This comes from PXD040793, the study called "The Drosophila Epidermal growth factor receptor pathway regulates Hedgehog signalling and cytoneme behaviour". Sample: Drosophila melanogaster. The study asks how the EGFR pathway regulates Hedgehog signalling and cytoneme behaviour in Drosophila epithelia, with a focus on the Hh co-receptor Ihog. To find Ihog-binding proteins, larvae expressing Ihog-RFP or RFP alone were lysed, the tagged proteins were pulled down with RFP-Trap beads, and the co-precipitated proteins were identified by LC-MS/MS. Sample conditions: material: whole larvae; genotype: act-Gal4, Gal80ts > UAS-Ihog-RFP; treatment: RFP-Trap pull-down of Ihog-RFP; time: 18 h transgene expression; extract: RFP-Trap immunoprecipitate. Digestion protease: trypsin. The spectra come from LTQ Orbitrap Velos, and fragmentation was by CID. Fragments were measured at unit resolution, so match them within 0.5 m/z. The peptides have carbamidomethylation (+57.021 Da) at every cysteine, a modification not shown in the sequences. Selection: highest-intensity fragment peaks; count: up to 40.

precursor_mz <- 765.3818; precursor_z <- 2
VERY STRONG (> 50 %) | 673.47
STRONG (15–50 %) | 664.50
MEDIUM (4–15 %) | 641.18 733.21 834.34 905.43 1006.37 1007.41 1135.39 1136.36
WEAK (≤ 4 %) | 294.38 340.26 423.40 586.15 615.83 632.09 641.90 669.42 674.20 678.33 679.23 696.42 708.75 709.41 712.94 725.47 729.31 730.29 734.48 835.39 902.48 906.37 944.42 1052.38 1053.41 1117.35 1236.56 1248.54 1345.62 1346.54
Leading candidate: IAPLETATM(ox)YEFK (secure)
Modified residues: oxidation on M9; Formula: C70H108N14O22S; Monoisotopic mass: 1528.7483 Da; Precursor mass error: +0.5 ppm; Share of listed intensity explained: 81%; Cleavages seen: 9 of 12; Protein match: Interference hedgehog (ihog, Q9VM64); Taxon: Drosophila melanogaster; Observed mass: 1528.749 Da; Order not fixed by the main ion series: P3-L4, Y10-E11, F12-K13
Annotation:
y11++	673.47
y11-H2O++	664.50
y8	1006.37
y9	1135.39
y7	905.43
y6	834.34
y5	733.21
y8 isotope	1007.41
y9 isotope	1136.36
y11	1345.62
y4	586.15
b9	944.42
y6 isotope	835.39
y12++	708.75
y7 isotope	906.37
b11	1236.56
y11 isotope	1346.54